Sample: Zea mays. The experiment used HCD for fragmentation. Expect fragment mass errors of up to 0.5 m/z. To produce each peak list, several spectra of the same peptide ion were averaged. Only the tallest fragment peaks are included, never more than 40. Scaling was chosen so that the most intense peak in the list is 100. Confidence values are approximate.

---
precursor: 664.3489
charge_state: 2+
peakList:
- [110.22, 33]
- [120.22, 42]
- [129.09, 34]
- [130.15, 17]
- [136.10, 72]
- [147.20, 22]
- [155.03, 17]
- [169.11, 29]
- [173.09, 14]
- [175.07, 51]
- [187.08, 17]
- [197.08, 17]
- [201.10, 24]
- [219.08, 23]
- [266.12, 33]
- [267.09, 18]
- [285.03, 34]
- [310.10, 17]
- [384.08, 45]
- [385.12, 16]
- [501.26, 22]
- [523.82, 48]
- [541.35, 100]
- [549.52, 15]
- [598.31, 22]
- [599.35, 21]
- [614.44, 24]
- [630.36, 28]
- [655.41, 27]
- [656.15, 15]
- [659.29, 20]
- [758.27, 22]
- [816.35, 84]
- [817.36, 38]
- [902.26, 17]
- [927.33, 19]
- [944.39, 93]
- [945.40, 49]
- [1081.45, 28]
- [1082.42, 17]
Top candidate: VFHQWENIVR 0.99
Elemental formula: C62H90N18O15
Calculated monoisotopic mass: 1326.6833 Da
Order taken from the database: V1-F2, N7-V9
Annotated peaks:
175.07,y1 +R
501.26,y4 +NIV
630.36,y5 +E
816.35,y6 +W
944.39,y7 +Q
1081.45,y8 +H
541.35,y8^2
384.08,b3 +VFH
927.33,y7-NH3
219.08,a2
655.41,p-H2O^2
385.12,b3 iso1
817.36,y6 iso1
945.40,y7 iso1
1082.42,y8 iso1